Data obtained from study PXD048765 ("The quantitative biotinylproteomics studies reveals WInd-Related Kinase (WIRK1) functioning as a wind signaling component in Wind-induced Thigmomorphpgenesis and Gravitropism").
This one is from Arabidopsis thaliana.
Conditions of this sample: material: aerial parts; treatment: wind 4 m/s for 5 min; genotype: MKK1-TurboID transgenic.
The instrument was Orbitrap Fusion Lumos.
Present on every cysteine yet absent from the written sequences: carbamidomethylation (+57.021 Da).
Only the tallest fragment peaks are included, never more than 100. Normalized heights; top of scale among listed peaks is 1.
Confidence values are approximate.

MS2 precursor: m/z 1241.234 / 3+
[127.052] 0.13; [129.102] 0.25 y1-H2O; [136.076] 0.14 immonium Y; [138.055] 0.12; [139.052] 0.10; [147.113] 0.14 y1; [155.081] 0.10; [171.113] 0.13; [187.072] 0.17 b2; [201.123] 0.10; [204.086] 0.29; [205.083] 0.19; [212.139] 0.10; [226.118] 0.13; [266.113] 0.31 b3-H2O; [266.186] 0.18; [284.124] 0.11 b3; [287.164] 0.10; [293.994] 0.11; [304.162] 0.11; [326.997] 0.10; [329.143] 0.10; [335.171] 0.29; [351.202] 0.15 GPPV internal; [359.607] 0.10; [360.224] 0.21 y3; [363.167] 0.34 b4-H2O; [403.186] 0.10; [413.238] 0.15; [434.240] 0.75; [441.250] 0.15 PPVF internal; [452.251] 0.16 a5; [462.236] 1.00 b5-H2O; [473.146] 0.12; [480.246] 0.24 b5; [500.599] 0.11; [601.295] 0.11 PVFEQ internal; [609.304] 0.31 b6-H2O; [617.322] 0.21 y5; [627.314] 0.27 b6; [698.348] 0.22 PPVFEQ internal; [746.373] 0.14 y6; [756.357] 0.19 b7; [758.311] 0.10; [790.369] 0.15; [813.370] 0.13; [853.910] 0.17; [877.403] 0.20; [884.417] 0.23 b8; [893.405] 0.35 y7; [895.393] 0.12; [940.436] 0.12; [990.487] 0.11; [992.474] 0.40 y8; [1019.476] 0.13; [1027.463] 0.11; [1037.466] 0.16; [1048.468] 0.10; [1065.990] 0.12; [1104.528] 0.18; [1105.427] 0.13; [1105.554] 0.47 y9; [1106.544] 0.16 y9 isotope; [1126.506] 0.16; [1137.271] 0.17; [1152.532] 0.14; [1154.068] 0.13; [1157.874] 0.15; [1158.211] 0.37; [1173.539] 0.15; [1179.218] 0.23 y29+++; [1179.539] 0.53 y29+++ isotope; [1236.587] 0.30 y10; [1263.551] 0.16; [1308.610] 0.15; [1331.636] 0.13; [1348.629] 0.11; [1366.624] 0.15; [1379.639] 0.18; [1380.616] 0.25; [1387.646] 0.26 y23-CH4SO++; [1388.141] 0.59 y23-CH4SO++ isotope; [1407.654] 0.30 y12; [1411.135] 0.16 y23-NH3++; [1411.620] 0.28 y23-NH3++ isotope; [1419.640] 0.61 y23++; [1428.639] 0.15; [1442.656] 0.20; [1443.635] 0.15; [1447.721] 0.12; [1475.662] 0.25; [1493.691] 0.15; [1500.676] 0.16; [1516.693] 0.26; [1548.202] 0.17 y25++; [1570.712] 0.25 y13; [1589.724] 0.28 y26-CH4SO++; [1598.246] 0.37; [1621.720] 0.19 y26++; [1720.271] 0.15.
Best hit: EGPPVFEQPEMTYEKLM[Oxidation]EYGNMLVM[Oxidation]EQENVK - 0.55 / EGPPVFEQPEM[Oxidation]TYEKLMEYGNMLVM[Oxidation]EQENVK - 0.45
Same sequence; the site is what is uncertain.